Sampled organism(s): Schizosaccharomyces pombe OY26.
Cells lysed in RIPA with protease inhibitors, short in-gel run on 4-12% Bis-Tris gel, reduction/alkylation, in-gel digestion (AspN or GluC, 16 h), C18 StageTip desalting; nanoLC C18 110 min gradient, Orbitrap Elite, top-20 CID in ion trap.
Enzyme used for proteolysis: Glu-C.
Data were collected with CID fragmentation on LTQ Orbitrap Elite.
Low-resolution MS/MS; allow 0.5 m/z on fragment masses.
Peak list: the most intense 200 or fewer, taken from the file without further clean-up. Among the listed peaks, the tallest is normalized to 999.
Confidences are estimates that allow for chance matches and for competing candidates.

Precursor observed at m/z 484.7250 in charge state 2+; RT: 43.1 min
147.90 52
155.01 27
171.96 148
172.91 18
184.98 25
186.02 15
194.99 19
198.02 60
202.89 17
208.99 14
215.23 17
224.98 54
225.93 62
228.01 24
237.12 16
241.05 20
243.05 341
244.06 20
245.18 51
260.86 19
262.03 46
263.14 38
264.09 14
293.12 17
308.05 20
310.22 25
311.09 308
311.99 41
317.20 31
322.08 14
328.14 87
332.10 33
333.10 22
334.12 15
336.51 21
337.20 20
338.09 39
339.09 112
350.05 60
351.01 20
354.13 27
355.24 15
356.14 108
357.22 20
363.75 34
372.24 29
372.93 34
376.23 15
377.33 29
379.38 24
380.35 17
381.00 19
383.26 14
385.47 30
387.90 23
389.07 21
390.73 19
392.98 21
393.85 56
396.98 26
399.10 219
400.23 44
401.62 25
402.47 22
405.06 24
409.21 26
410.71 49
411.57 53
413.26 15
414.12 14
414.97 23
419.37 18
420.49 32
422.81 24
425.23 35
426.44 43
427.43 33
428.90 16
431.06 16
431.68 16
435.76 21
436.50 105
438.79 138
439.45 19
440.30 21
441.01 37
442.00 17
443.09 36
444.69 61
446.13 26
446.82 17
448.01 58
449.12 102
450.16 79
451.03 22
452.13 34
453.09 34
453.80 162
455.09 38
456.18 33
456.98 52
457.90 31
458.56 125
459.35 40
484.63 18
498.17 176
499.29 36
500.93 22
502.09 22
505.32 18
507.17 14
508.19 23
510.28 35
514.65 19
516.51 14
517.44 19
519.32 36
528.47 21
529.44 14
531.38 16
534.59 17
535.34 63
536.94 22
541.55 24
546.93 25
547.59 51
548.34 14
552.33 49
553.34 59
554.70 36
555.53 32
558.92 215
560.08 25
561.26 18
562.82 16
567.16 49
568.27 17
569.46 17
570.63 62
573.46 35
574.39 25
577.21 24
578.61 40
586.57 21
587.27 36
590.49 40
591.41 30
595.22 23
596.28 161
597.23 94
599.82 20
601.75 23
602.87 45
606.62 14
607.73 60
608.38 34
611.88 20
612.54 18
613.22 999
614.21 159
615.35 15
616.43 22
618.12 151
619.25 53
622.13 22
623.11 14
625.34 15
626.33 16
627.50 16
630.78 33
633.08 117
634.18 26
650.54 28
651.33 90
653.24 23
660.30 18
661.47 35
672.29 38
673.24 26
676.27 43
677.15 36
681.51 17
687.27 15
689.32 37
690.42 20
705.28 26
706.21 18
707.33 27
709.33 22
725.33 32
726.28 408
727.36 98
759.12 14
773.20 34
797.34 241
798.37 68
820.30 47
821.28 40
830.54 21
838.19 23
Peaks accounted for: 155.01 (b2-NH3); 171.96 (b2); 243.05 (b3); 262.03 (y2); 328.14 (a4); 338.09 (b4-H2O); 339.09 (b4-NH3); 356.14 (b4); 357.22 (b4 isotope); 399.10 (y3); 400.23 (y3 isotope); 498.17 (y4); 499.29 (y4 isotope); 595.22 (y5-H2O); 596.28 (y5-NH3); 613.22 (y5); 614.21 (y5 isotope); 689.32 (b7-H2O); 690.42 (b7-H2O isotope); 707.33 (b7); 726.28 (y6); 727.36 (y6 isotope); 797.34 (y7); 798.37 (y7 isotope)
Possible sequences:
* GNAIDVHNE | 99%
PTMs: none | Formula: C39H61N13O16 | Calculated mass: 967.4359 Da | Precursor mass error: -0.5 ppm | Backbone bonds with an ion: 6 of 8 | Observed mass: 967.435 Da | Cleavage: one end was not made by the enzyme | Order not shown by the fragments: G1-N2, N8-E9